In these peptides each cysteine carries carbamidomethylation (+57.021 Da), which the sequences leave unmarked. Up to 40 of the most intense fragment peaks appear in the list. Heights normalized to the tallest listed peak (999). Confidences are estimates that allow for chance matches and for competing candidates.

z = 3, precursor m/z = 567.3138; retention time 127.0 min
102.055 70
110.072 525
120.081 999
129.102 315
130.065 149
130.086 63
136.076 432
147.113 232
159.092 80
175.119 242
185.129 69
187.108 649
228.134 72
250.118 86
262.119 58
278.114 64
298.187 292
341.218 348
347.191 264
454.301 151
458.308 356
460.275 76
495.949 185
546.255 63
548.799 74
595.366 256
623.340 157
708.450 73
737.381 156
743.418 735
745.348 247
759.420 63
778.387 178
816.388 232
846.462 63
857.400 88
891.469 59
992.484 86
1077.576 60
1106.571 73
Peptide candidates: {"DVPFRDVYLHALVR": "90%"}
Monoisotopic mass: 1698.9206 Da; Share of listed intensity explained: 60%; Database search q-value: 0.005; Protein match: Valine--tRNA ligase (valS, B9L9C7); Precursor neutral mass: 1698.920 Da
Fragment matches:
102.055 70 unknown
110.072 525 immonium H
120.081 999 immonium F
129.102 315 unknown
130.065 149 unknown
130.086 63 unknown
136.076 432 immonium Y
147.113 232 unknown
159.092 80 unknown
175.119 242 y1
185.129 69 internal AL
187.108 649 a2
228.134 72 unknown
250.118 86 unknown
262.119 58 unknown
278.114 64 unknown
298.187 292 y5++
341.218 348 unknown
347.191 264 unknown
454.301 151 unknown
458.308 356 y4
460.275 76 unknown
495.949 185 y12+++
546.255 63 unknown
548.799 74 unknown
595.366 256 y5
623.340 157 unknown
708.450 73 y6
737.381 156 unknown
743.418 735 y12++
745.348 247 unknown
759.420 63 unknown
778.387 178 internal PFRDVY
816.388 232 unknown
846.462 63 unknown
857.400 88 unknown
891.469 59 unknown
992.484 86 b8
1077.576 60 unknown
1106.571 73 unknown

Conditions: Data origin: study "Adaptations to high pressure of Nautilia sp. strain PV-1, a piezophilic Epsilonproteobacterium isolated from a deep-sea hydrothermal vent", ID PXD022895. The sample originates from Nautilia sp. PV-1. Sample details: strain: PV-1; material: cells; genome: NZ_CP026530. Proteolytic enzyme: trypsin. Measurements were performed with Q Exactive HF as the instrument.